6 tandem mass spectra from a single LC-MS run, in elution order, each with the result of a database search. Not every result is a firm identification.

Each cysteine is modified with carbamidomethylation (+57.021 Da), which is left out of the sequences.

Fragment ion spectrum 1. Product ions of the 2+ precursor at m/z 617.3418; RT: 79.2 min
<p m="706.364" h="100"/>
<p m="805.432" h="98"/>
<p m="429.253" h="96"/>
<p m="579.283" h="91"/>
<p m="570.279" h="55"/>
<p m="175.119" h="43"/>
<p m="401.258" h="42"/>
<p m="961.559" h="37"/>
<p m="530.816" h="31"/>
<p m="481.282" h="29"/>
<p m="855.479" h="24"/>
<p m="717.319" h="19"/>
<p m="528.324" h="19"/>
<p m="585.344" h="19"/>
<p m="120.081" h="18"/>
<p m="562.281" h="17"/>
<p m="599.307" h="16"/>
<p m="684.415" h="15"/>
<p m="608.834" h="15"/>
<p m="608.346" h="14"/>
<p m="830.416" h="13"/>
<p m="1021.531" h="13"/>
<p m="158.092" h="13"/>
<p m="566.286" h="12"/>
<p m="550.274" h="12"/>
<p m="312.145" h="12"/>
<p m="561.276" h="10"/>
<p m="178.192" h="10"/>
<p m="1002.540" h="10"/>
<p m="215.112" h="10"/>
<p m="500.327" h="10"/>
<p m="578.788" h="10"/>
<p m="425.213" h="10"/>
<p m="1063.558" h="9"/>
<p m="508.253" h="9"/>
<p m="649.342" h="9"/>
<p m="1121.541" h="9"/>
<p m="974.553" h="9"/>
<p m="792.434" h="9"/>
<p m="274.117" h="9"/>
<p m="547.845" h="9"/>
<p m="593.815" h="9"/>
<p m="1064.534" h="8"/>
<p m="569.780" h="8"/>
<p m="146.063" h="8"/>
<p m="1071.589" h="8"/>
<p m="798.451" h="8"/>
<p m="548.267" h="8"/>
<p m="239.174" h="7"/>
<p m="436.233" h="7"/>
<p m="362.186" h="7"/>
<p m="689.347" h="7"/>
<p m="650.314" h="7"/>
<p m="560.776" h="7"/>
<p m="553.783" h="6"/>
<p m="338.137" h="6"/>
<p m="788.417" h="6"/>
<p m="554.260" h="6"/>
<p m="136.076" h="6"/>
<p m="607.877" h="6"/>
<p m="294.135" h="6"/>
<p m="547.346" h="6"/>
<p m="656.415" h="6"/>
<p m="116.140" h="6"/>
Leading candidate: MVK[Butyryl]VGVNGFGR, probability 50%
Identified fragments: {"120.081": "imm. F", "158.092": "y1-NH3", "175.119": "y1", "215.112": "y2-NH3", "362.186": "y3-NH3", "401.258": "a3", "429.253": "b3", "436.233": "y4", "500.327": "a4", "528.324": "b4", "550.274": "y5", "585.344": "b5", "608.346": "precursor-H2O 2+", "608.834": "precursor-NH3 2+", "649.342": "y6", "656.415": "a6", "684.415": "b6", "689.347": "y7-NH3", "706.364": "y7", "788.417": "y8-NH3", "798.451": "b7", "805.432": "y8", "855.479": "b8", "974.553": "a9", "1002.540": "b9"}

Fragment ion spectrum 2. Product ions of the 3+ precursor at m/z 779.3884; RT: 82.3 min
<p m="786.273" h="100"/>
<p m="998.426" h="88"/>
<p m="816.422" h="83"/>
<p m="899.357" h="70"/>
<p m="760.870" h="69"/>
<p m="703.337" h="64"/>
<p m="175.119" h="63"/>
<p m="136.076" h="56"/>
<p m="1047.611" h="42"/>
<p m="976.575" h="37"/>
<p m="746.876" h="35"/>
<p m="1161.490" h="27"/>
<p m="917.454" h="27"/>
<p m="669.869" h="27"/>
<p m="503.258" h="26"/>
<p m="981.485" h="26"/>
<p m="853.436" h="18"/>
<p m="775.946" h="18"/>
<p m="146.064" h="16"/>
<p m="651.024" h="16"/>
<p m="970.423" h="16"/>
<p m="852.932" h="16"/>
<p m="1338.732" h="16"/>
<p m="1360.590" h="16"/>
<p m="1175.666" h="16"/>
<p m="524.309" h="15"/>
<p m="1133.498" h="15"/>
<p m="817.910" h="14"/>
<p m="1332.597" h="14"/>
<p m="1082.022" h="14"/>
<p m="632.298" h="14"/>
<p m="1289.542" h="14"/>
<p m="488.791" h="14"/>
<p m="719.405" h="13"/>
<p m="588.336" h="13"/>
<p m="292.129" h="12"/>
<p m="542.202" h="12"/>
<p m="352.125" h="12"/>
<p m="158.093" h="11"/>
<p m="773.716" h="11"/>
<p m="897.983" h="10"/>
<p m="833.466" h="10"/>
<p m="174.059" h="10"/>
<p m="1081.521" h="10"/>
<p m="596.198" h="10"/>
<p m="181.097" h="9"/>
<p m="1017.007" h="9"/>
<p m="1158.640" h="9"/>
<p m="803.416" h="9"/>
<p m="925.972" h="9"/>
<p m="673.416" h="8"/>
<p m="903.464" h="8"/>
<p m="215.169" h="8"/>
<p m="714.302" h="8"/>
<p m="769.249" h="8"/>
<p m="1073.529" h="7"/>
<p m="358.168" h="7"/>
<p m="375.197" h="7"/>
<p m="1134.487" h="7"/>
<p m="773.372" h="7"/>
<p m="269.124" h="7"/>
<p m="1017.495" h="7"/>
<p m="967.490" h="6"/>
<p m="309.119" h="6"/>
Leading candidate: [Dimethyl]-MDDREDLVYQAK[Dimethyl]LAEQAER, probability 40%
Identified fragments: {"136.076": "imm. Y", "158.093": "y1-NH3", "175.119": "y1", "358.168": "y3-NH3", "375.197": "y3", "503.258": "y4", "632.298": "y5", "703.337": "y6", "760.870": "b12 2+", "773.716": "precursor-NH3 3+", "816.422": "y7", "852.932": "b14 2+", "853.436": "b14 2+ M+1", "917.454": "b15 2+", "981.485": "b16 2+", "1017.007": "b17 2+", "1081.521": "b18 2+", "1082.022": "b18 2+ M+1"}

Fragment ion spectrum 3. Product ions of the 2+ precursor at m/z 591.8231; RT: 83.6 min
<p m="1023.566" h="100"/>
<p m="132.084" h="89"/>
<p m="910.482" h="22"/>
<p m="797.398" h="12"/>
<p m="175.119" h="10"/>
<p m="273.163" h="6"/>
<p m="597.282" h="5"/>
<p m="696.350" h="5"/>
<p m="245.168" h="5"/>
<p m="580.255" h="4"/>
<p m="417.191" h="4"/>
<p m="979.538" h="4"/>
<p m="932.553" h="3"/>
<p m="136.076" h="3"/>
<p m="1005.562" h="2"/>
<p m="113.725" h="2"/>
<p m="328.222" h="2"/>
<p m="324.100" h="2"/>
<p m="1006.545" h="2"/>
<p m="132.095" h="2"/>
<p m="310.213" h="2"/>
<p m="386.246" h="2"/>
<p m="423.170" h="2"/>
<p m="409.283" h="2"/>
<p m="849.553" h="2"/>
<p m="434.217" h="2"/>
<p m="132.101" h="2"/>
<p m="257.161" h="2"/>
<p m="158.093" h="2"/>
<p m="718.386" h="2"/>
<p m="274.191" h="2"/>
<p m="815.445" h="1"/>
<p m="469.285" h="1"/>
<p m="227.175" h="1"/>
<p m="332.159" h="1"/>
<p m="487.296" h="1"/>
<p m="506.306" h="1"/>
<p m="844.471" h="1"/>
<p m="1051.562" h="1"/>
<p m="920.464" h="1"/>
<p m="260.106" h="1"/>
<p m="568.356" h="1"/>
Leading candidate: [Dimethyl]-MLLTVYCVR, probability 85% or [Dimethyl]-MLITVYCVR, probability 5%
These differ only by I and L, which have the same mass.
PTMs: dimethylation on the N-terminus; Error: +1.3 ppm
Identified fragments (best match): {"132.084": "a1", "136.076": "imm. Y", "158.093": "y1-NH3", "175.119": "y1", "227.175": "internal-LL", "245.168": "a2", "257.161": "y2-NH3", "260.106": "internal-CV", "273.163": "b2", "274.191": "y2", "310.213": "internal-LLT-H2O", "324.100": "internal-YC", "328.222": "internal-LLT", "386.246": "b3", "417.191": "y3-NH3", "423.170": "internal-VYC", "434.217": "y3", "469.285": "b4-H2O", "487.296": "b4", "568.356": "b5-H2O", "580.255": "y4-NH3", "597.282": "y4", "696.350": "y5", "797.398": "y6", "910.482": "y7", "1005.562": "y8-H2O", "1006.545": "y8-NH3", "1023.566": "y8"}

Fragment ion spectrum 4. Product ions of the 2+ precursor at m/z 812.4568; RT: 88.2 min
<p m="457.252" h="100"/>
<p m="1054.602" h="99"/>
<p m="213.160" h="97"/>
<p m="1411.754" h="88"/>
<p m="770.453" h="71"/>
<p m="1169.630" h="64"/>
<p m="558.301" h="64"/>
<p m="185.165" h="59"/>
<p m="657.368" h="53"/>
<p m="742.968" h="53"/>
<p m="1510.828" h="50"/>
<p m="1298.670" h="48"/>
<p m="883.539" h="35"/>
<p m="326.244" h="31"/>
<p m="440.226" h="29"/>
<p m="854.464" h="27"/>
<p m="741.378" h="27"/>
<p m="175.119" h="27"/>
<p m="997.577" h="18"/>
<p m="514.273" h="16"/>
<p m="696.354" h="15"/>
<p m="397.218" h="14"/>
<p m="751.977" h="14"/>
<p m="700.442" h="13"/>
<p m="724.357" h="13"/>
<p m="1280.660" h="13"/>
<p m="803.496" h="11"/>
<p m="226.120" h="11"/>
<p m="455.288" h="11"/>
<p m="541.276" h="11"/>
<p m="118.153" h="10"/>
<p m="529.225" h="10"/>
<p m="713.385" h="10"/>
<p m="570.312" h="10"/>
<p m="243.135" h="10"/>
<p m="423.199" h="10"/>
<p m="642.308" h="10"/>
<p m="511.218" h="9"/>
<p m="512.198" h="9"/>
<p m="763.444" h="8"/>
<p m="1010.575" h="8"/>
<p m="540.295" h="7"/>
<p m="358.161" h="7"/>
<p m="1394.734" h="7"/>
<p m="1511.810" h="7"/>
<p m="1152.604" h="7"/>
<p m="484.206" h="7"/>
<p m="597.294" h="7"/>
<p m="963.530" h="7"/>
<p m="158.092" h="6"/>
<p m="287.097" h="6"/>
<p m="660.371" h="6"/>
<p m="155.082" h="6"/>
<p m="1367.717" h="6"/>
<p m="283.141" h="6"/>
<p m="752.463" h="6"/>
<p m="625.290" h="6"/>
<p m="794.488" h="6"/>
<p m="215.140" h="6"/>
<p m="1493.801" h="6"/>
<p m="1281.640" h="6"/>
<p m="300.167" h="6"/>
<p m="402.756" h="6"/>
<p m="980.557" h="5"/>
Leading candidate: unassigned

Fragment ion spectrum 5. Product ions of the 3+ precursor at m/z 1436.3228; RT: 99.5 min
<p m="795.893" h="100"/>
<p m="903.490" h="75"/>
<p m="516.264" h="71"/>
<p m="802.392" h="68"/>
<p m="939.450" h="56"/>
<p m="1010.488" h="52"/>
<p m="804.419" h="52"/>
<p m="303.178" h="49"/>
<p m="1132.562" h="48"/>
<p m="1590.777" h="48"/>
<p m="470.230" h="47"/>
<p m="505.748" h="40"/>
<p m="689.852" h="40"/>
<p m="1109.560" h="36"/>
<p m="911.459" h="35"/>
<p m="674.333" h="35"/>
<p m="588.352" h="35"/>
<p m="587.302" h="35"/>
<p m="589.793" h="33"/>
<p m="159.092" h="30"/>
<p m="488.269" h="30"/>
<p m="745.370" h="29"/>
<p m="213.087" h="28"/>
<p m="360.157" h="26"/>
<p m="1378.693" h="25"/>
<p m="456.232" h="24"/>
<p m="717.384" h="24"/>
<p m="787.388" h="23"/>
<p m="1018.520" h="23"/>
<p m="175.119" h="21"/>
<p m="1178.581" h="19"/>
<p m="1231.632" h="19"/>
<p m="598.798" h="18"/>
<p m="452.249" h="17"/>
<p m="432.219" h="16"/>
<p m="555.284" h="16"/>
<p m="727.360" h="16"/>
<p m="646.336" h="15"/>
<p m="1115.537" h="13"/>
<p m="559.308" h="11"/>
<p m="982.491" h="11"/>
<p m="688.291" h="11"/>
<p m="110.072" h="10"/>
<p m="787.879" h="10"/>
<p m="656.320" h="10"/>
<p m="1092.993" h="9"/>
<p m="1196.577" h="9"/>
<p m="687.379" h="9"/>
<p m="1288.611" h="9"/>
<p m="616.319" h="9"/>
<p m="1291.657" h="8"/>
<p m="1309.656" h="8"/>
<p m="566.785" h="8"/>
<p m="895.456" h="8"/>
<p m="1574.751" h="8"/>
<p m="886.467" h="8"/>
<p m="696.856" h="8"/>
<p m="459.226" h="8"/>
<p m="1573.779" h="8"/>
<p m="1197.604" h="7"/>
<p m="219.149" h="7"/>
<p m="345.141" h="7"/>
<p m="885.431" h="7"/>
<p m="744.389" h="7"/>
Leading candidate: [Dimethyl]-M[Oxidation]WK[Dimethyl]ASAGHAVSITQDDGGADDWETDPDFVNDVSEK[Dimethyl]EQR, probability 40%
Identified fragments: {"110.072": "imm. H", "159.092": "imm. W", "175.119": "y1", "213.087": "internal-DP", "303.178": "y2", "345.141": "internal-TQD", "360.157": "internal-PDF", "432.219": "y3", "452.249": "y7 2+", "459.226": "internal-PDFV", "566.785": "y9 2+", "588.352": "y4", "616.319": "y10 2+", "688.291": "internal-PDFVND", "689.852": "y11 2+", "717.384": "y5", "787.388": "b7-NH3", "795.893": "y13 2+", "886.467": "y7-NH3", "903.490": "y7", "1018.520": "y8", "1115.537": "y9-NH3", "1132.562": "y9", "1231.632": "y10", "1378.693": "y11", "1590.777": "y13"}

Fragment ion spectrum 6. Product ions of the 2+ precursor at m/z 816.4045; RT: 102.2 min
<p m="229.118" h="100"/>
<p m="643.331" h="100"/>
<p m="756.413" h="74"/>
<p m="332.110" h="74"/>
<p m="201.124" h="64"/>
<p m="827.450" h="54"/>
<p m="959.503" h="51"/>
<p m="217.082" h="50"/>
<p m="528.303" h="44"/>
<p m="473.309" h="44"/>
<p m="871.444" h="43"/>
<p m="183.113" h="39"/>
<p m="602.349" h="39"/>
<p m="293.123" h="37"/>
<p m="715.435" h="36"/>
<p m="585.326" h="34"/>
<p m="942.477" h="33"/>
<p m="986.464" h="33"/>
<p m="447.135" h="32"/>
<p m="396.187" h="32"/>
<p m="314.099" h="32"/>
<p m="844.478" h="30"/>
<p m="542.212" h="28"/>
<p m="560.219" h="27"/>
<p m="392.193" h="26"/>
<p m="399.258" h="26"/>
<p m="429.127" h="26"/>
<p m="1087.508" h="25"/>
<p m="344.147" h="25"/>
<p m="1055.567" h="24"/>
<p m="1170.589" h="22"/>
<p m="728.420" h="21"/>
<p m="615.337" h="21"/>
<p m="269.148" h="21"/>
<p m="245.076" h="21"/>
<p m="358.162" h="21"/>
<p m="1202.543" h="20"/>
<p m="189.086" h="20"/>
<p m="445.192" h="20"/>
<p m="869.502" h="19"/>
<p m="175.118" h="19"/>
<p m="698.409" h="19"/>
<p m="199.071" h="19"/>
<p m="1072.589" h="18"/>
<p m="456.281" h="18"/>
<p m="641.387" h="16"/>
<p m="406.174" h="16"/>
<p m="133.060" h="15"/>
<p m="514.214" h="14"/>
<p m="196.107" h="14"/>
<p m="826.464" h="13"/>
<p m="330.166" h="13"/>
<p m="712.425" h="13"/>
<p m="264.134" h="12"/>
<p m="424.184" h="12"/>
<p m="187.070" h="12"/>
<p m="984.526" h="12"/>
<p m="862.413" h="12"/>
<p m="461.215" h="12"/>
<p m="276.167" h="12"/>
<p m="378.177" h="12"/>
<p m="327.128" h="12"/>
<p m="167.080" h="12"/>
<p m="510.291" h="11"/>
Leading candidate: LDTDDLDEIEK[Dimethyl]IAN, probability 85%
PTMs: dimethylation on K11; Error: +0.4 ppm; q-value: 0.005
Identified fragments: {"133.060": "y1", "187.070": "y2-NH3", "201.124": "a2", "229.118": "b2", "314.099": "internal-DTD-H2O", "330.166": "b3", "332.110": "internal-DTD", "344.147": "internal-DDL", "358.162": "internal-LDE", "399.258": "internal-IEK[Dimethyl]", "445.192": "b4", "447.135": "internal-DTDD", "456.281": "y4-NH3", "473.309": "y4", "528.303": "internal-EIEK[Dimethyl]", "542.212": "b5-H2O", "560.219": "b5", "585.326": "y5-NH3", "602.349": "y5", "698.409": "y6-NH3", "715.435": "y6", "826.464": "y7-H2O", "827.450": "y7-NH3", "844.478": "y7", "942.477": "y8-NH3", "959.503": "y8", "1055.567": "y9-NH3", "1072.589": "y9", "1170.589": "y10-NH3"}

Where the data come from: Sample from Mus musculus. Sample details: strain: C57BL/6; material: primary cortical neurons (embryonic, 7 days in vitro); medium: neurobasal medium with B27; extract: N-terminal peptide enrichment (TAILS); fraction: fraction 1. Proteins were subjected to digestion with trypsin. The spectra come from LTQ Orbitrap, and fragmentation was by HCD.